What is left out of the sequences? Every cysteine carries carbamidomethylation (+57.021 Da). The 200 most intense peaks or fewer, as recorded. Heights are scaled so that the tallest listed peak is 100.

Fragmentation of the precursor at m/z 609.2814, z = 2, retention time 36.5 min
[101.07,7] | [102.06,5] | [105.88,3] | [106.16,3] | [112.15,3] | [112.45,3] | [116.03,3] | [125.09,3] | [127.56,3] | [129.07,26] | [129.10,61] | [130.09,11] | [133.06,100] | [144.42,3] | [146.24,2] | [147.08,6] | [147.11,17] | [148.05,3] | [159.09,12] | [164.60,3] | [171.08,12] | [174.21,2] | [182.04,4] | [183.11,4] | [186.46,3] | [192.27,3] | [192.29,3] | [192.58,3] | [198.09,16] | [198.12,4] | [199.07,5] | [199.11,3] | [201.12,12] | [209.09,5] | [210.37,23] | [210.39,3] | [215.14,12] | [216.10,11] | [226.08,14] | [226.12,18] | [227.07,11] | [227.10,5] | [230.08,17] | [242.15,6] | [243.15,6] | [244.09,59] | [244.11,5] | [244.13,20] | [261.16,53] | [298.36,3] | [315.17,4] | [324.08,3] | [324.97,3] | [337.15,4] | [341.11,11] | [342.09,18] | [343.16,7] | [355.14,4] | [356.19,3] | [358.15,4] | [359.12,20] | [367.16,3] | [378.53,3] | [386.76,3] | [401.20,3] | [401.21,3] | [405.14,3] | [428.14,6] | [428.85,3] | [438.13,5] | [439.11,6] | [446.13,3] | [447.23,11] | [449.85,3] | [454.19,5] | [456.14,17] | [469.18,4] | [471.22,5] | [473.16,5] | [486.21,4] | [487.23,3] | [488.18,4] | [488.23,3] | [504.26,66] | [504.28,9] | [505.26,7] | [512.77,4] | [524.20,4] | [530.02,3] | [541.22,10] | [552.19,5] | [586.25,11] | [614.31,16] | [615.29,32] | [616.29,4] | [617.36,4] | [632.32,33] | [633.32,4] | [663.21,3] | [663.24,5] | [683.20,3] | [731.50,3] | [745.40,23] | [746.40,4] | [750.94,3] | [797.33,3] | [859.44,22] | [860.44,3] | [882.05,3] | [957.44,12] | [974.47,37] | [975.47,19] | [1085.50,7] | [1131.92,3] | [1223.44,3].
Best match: N[Deamidated]QDNLQGWNK
Probability: 0.70
Also possible: NQ[Deamidated]DNLQGWNK - 0.30
Same sequence; the site is what is uncertain.
Organism: Homo sapiens | Observed mass: 1216.548 Da
Assigned peaks for the first candidate:
101.07	imm(Q)
129.10	y1-H2O
130.09	y1-NH3
147.11	y1
159.09	imm(W)
216.10	a2
226.08	b2-H2O
227.07	b2-NH3
230.08	internal DN
242.15	internal LQ
243.15	y2-H2O
244.09	b2
244.11	internal GW
244.13	y2-NH3
261.16	y2
341.11	b3-H2O
342.09	b3-NH3
343.16	internal DNL
356.19	internal NLQ
358.15	internal GWN
359.12	b3
447.23	y3
456.14	b4-NH3
471.22	internal QDNL
473.16	b4
486.21	internal QGWN
487.23	y4-NH3
504.26	y4
505.26	y4 M+1
586.25	b5
615.29	y5-NH3
616.29	y5-NH3 M+1
632.32	y5
633.32	y5 M+1
745.40	y6
746.40	y6 M+1
859.44	y7
860.44	y7 M+1
957.44	y8-NH3
974.47	y8
975.47	y8 M+1
1085.50	y9-NH3

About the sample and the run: The specimen is from Homo sapiens. Sample conditions: material: T lymphocyte nuclei; silac mix: resting vs IL-2 stimulated 5 min. Proteins were proteolysed with trypsin. The fragmentation method was HCD.